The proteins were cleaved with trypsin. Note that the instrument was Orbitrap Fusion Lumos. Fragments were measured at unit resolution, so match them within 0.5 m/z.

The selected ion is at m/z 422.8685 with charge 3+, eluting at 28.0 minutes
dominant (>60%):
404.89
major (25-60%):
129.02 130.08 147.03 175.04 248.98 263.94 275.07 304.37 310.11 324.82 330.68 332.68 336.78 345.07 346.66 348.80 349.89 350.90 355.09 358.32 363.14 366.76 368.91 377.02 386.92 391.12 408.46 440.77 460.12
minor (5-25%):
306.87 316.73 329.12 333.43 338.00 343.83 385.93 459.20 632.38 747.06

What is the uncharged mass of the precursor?
1265.584 Da, i.e. (m/z − 1.00728) × 3.

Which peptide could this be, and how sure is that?
EEQM(ox)DGTVTLK
Conf.: highly likely, 90%

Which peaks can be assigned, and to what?
129.02: y1-H2O, 147.03: y1, 310.11: y6^2, 324.82: b5^2, 368.91: b3-H2O, 386.92: b3, 440.77: y8^2, 460.12: y4